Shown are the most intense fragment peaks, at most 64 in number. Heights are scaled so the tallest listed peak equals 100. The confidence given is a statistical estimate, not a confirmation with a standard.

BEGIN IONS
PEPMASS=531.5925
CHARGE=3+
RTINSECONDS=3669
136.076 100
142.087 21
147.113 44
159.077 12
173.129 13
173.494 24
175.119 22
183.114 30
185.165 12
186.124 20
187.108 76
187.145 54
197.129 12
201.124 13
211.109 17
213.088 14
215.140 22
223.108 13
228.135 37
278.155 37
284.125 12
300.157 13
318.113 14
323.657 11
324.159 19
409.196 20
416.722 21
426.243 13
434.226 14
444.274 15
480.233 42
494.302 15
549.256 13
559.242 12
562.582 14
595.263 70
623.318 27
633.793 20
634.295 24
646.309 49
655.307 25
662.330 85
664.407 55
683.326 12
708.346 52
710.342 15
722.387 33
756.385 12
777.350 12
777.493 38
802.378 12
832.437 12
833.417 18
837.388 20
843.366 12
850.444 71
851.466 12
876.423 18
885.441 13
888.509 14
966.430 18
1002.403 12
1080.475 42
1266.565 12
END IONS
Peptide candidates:
1. LNVK[Carboxymethyl]NEELDAMMK 75%
2. another sequence or form 25%
Observed mass: 1591.756 Da
Assigned peaks: 147.11 [y1 +K], 278.16 [y2 +M], 409.20 [y3 +M], 480.23 [y4 +A], 595.26 [y5 +D], 708.35 [y6 +L], 837.39 [y7 +E], 966.43 [y8 +E], 1080.48 [y9 +N], 1266.57 [y10 +K[Carboxymethyl]], 633.79 [y10(2+)], 683.33 [y11(2+) +V], 228.14 [b2 +LN], 756.39 [b6], 885.44 [b7 +E], 211.11 [b2-NH3], 300.16 [internal LDA], 318.11 [internal DAM], 559.24 [internal K[Carboxymethyl]NEE], 634.30 [y10(2+) iso1]

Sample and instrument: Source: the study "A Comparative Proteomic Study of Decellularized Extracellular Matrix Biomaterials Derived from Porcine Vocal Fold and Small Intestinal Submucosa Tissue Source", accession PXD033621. Taxonomy: Sus scrofa. Proteins were digested with trypsin. The instrument in this experiment was Orbitrap Fusion.